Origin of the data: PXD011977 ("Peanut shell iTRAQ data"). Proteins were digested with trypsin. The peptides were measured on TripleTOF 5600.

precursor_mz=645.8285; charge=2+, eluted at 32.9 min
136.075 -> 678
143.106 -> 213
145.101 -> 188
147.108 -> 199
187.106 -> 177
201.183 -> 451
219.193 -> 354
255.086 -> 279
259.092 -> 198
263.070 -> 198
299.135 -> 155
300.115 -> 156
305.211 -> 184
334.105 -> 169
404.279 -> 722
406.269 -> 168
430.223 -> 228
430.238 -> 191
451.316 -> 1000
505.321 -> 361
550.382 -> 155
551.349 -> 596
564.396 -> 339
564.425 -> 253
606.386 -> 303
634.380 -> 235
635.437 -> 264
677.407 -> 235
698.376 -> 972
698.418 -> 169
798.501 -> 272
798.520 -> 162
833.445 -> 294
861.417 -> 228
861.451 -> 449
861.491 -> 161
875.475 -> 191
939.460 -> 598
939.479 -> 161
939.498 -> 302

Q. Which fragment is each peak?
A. 430.223 [y4], 404.279 [b1], 551.349 [b2], 698.376 [b3], 861.451 [b4], 634.380 [b3-CH4SO], 833.445 [a4], 299.135 [internal PSN], 136.075 [Imm-Y], 305.211 [cleaved tag]

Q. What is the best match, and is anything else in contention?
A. (+304.21)-VFM(+15.99)YPSNI
Assignment confidence: high, 99%

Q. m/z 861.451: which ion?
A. m/z 861.451 is assigned as b4, that is, the first 4 residues (VFMY), charge 1+.